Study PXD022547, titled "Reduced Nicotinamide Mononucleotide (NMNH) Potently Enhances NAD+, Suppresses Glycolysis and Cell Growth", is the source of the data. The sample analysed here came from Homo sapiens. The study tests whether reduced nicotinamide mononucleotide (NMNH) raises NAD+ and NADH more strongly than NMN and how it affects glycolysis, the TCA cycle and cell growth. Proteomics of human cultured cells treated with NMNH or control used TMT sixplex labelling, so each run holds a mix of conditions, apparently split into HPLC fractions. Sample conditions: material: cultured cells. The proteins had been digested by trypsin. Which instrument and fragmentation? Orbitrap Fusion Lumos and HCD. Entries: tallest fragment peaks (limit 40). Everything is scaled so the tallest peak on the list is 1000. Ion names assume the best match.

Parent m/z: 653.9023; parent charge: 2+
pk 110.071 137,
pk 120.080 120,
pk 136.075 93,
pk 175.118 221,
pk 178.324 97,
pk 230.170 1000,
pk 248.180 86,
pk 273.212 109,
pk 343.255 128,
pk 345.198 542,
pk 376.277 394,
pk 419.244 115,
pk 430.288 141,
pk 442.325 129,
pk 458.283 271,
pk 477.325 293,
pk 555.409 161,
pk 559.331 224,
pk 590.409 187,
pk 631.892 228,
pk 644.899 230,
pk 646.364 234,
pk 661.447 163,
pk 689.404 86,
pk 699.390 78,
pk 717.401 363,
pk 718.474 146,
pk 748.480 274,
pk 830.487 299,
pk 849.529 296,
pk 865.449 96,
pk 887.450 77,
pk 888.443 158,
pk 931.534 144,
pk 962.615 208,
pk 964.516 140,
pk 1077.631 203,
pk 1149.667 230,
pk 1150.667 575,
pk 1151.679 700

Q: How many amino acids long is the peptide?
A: 8 residues long.

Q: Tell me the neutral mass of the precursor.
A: First m/z − 1.00728, then × 2: 1305.790 Da.

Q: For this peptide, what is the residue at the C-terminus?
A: Lysine (K)

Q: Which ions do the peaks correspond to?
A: {"230.170": "tag ion", "345.198": "b1", "376.277": "y1", "430.288": "a2", "458.283": "b2", "477.325": "y2", "559.331": "b3", "644.899": "precursor-H2O++", "748.480": "y5", "830.487": "b6", "849.529": "y6", "931.534": "b7", "962.615": "y7"}

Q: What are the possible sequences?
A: [TMT6plex]-DITIASTK[TMT6plex] (95%)

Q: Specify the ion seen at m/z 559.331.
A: For m/z 559.331, the assignment is b3: the first 3 residues (DIT), charge 1+.

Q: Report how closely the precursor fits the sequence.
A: Calculated m/z 653.9028 implies an error of -0.7 ppm.

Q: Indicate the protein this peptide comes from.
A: Centrosomal protein of 63 kDa (CEP63, Q96MT8), residues 428 to 435.